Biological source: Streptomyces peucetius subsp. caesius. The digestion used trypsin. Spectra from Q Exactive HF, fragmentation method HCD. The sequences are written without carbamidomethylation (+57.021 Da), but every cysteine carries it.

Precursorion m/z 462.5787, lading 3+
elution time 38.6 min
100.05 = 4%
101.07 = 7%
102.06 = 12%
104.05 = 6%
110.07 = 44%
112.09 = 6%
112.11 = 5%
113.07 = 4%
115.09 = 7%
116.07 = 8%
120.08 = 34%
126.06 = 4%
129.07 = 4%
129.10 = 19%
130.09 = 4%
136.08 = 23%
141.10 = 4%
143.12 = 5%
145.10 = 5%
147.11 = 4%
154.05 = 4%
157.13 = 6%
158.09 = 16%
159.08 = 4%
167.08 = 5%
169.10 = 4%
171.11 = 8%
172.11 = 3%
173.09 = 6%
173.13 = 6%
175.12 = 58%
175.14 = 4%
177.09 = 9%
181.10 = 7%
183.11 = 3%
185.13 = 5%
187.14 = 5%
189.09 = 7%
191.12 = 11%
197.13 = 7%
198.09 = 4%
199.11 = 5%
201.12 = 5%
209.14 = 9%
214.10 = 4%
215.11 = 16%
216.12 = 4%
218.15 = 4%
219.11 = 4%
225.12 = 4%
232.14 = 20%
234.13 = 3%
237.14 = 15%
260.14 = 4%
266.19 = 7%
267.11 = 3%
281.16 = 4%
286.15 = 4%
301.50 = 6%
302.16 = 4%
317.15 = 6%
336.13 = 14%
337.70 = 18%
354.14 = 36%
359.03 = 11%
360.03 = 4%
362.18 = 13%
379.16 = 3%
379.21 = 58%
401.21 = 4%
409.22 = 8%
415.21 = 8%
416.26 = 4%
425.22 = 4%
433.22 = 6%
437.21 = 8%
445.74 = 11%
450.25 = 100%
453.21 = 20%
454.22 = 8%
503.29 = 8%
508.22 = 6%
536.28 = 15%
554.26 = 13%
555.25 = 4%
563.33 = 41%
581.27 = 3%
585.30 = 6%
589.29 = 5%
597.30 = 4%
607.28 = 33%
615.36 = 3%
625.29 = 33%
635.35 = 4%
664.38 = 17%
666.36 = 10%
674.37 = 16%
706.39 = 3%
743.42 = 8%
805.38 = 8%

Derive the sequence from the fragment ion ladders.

The precursor, m/z 462.5787 with charge state 3+, has neutral mass 1384.714 Da.

y series read C-terminus first; origin at water plus a proton (19.018):
y1 175.12: +156.10 = R
y2 232.14: +57.02 = G
y3 379.21: +147.07 = F
y4 450.25: +71.04 = A
y5 563.33: +113.08 = L/I
y6 664.38: +101.05 = T
From the final y ion to the full peptide (MH+): 721.34 = a stretch that the mass alone does not identify

The b series goes from the N-terminus, and its starting value is a proton (1.007):
b ion 354.14: +353.13 = a stretch that the mass alone does not identify
b ion 453.21: +99.07 = V
b ion 554.26: +101.05 = T
b ion 625.29: +71.03 = A

Joining the ladders at b 625.29 and y 664.38: 97.06 = P

Reading, N- to C-terminus: {353.13}VTAPTLAFGR (unresolved stretches are given as masses). Leu and Ile weigh the same, so both are written L.

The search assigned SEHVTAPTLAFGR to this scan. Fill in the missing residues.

Gap 353.13 -> SEH (353.134)
Peptide mass: 1384.710 Da (calculated).

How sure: secure, 99%
Annotation: imm. E 102.06 | imm. H 110.07 | imm. R-NH3 112.09 | imm. F 120.08 | int(AP-CO) 141.10 | int(TA-CO) 145.10 | int(LA-CO) 157.13 | y1-NH3 158.09 | int(AP) 169.10 | int(PT-CO) 171.11 | int(TA) 173.09 | int(VT-CO) 173.13 | y1 175.12 | int(PT-H2O) 181.10 | int(VT-H2O) 183.11 | int(LA) 185.13 | a2 189.09 | int(AF-CO) 191.12 | int(PT) 199.11 | int(VT) 201.12 | int(HV-CO) 209.14 | y2-NH3 215.11 | int(AF) 219.11 | y2 232.14 | int(HV) 237.14 | int(EH) 267.11 | b3-H2O 336.13 | b3 354.14 | y3-NH3 362.18 | y3 379.21 | int(HVTA) 409.22 | a4 425.22 | y4-NH3 433.22 | y4 450.25 | b4 453.21 | b5 554.26 | y5 563.33 | b12-H2O++ 597.30 | b6-H2O 607.28 | b6 625.29 | y6 664.38 | y7-H2O 743.42 | b8-H2O 805.38